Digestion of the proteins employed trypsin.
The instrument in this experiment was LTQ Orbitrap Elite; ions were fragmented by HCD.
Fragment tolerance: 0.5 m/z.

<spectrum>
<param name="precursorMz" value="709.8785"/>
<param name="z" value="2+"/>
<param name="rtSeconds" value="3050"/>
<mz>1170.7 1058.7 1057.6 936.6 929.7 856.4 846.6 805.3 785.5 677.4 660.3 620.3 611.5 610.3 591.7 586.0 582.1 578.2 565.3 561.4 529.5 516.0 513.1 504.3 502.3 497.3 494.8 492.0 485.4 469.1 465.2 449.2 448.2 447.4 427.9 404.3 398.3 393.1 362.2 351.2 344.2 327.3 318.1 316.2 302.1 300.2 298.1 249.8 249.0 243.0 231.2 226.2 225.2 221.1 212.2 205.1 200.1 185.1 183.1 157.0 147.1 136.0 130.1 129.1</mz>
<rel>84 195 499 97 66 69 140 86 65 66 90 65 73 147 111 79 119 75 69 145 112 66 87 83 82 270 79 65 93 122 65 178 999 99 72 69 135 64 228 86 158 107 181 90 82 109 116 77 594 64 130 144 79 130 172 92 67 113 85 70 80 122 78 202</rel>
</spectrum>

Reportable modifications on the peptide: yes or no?
Yes. Modification list: oxidation on M1.

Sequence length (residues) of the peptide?
12 residues in total.

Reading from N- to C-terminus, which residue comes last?
Lysine (K)

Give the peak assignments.
129.1 is y1-H2O, 147.1 is y1, 221.1 is a2, 231.2 is b2-H2O, 249.0 is b2, 344.2 is b3-H2O, 351.2 is y3, 362.2 is b3, 448.2 is y4, 449.2 is y4 iso1, 529.5 is y9++, 561.4 is y5, 586.0 is y10++, 660.3 is y6, 846.6 is y7, 1057.6 is y9, 1058.7 is y9 iso1, 1170.7 is y10

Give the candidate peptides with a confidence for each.
M[+15.9949]TLPNWVIPGFK
Reliability: very high, 99%
Not ruled out: none close

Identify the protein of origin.
Extracellular solute-binding protein family 1 (Ccel_0145, B8I4H9, Ruminiclostridium cellulolyticum), residues 252 to 263.